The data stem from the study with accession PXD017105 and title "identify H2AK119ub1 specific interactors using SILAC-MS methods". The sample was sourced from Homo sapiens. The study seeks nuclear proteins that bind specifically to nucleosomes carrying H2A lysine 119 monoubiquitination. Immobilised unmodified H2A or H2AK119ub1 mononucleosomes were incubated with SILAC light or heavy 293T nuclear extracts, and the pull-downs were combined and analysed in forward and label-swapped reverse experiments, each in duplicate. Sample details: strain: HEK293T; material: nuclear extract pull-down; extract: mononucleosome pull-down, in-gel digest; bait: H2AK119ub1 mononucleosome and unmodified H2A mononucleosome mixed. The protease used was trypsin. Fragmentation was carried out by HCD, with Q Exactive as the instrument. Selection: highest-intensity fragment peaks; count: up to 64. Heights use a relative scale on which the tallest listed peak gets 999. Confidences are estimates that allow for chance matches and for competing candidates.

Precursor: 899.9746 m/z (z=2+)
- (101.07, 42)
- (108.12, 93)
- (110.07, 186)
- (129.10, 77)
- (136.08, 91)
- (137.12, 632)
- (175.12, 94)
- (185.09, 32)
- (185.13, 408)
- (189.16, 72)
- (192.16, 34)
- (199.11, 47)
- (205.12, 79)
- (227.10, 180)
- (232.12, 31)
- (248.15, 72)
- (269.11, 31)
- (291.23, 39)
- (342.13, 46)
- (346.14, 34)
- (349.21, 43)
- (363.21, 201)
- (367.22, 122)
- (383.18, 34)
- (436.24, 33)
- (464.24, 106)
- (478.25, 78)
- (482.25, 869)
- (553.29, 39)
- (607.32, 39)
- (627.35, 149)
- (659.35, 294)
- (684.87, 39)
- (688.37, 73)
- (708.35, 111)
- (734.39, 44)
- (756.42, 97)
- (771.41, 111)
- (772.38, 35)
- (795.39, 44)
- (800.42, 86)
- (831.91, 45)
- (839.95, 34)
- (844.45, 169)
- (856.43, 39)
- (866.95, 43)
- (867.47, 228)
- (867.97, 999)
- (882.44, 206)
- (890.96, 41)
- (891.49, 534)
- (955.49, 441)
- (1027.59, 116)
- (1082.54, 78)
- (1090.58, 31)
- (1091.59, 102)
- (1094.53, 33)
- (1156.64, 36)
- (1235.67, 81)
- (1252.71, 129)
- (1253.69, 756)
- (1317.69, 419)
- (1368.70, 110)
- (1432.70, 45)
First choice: K[Label:13C(6)15N(2)]MVDPEK[Label:13C(6)15N(2)]PQLGM[Oxidation]IDR[Label:13C(6)15N(4)] - 0.80 or anything else - 0.20
Assignments:
- (101.07, 42) [imm Q]
- (108.12, 93) [none]
- (110.07, 186) [none]
- (129.10, 77) [none]
- (136.08, 91) [none]
- (137.12, 632) [none]
- (175.12, 94) [none]
- (185.09, 32) [none]
- (185.13, 408) [y1]
- (189.16, 72) [none]
- (192.16, 34) [none]
- (199.11, 47) [none]
- (205.12, 79) [none]
- (227.10, 180) [none]
- (232.12, 31) [none]
- (248.15, 72) [none]
- (269.11, 31) [none]
- (291.23, 39) [none]
- (342.13, 46) [none]
- (346.14, 34) [int(MVD)]
- (349.21, 43) [b3-18]
- (363.21, 201) [int(PEK[Label:13C(6)15N(2)])]
- (367.22, 122) [b3]
- (383.18, 34) [none]
- (436.24, 33) [none]
- (464.24, 106) [b4-18]
- (478.25, 78) [y8^2]
- (482.25, 869) [b4]
- (553.29, 39) [y5-64]
- (607.32, 39) [none]
- (627.35, 149) [y11-64^2]
- (659.35, 294) [y11^2]
- (684.87, 39) [none]
- (688.37, 73) [none]
- (708.35, 111) [b6]
- (734.39, 44) [none]
- (756.42, 97) [none]
- (771.41, 111) [none]
- (772.38, 35) [none]
- (795.39, 44) [none]
- (800.42, 86) [none]
- (831.91, 45) [y14^2]
- (839.95, 34) [none]
- (844.45, 169) [b7]
- (856.43, 39) [none]
- (866.95, 43) [none]
- (867.47, 228) [none]
- (867.97, 999) [prec-64^2]
- (882.44, 206) [none]
- (890.96, 41) [prec-18^2]
- (891.49, 534) [y8-64]
- (955.49, 441) [y8]
- (1027.59, 116) [y9-64]
- (1082.54, 78) [none]
- (1090.58, 31) [none]
- (1091.59, 102) [y9]
- (1094.53, 33) [none]
- (1156.64, 36) [y10-64]
- (1235.67, 81) [none]
- (1252.71, 129) [none]
- (1253.69, 756) [y11-64]
- (1317.69, 419) [y11]
- (1368.70, 110) [b12-18]
- (1432.70, 45) [y12]